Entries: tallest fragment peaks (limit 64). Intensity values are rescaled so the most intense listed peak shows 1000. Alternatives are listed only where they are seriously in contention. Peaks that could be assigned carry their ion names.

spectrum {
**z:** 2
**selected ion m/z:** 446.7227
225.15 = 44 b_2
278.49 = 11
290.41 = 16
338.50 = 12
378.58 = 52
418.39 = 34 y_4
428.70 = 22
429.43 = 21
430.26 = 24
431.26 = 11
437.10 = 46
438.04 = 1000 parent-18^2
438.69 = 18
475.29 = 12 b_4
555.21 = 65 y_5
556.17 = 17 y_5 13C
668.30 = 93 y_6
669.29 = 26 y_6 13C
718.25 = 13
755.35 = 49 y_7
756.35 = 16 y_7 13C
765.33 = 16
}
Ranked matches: {"HSLHGGER": 0.99}
Modifications: none | Elemental formula: C36H57N15O12 | Monoisotopic mass: 891.4311 Da | Matched intensity: 84% | Protein: Aldose 1-epimerase (BEMITA_LOCUS14088, A0A9P0CAP1) | Position in protein: 138-145 | Species: Bemisia tabaci | Neutral mass: 891.431 Da | Order taken from the database: G5-R8

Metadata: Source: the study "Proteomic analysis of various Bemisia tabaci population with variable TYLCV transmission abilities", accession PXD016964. The sample was sourced from Bemisia tabaci. Sample details: material: whole adult insects; medium: cotton seedlings. Protease used: trypsin. The instrument was LTQ Orbitrap Velos. Fragments were measured at unit resolution, so match them within 0.5 m/z.